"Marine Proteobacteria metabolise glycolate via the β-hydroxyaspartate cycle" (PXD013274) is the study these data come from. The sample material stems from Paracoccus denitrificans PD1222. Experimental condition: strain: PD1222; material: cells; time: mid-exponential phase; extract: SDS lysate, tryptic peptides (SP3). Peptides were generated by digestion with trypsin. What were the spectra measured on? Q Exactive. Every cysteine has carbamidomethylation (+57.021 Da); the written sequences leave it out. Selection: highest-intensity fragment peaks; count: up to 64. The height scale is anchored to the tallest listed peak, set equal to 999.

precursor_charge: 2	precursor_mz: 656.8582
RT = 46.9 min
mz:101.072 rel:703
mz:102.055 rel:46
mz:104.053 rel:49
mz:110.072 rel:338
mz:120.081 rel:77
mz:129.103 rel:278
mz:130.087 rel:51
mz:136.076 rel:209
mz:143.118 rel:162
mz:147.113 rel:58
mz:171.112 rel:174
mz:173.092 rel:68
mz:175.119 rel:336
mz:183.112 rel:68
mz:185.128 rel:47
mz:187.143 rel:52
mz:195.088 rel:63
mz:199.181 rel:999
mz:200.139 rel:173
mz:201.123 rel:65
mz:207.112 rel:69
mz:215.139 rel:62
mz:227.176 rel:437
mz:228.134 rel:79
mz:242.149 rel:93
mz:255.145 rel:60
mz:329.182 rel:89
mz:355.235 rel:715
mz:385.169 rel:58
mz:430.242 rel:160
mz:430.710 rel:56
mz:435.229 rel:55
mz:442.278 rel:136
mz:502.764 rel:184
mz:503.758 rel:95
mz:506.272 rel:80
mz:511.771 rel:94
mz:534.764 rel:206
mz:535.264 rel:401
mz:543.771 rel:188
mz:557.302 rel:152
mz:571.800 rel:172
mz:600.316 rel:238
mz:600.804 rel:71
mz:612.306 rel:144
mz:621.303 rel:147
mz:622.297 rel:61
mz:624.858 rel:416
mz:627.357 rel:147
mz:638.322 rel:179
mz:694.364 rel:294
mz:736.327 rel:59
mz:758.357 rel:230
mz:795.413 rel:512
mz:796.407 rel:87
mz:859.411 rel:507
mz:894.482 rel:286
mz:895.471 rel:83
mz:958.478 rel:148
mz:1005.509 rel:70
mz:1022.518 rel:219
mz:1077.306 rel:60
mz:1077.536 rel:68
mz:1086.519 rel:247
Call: LIQVTHDALM[Oxidation]R
Confidence: 70%
Close rivals: LLQVTHDSLMR (confidence 20%)
Measured neutral mass: 1311.702 Da
Annotated peaks, assuming the first: a2 (199.181), b3 (355.235), Imm-Q (101.072), y7-CH4SO (795.413), y7 (859.411), b2 (227.176), precursor-CH4SO++ (624.858), y9-NH3++ (535.264), Imm-H (110.072), y1 (175.119), y6-CH4SO (694.364), y8-CH4SO (894.482), y9 (1086.519), y10++ (600.316), y6 (758.357), y9-H2O++ (534.764), y9++ (543.771), int. QV-CO (200.139), y5-CH4SO (557.302), y8 (958.478), y5 (621.303), y4-CH4SO (442.278), y9-CH4SO++ (511.771), int. IQ (242.149), int. QVT (329.182), y4 (506.272), int. QV (228.134), int. VT-H2O (183.112), int. VT (201.123), Imm-M (104.053), int. AL (185.128)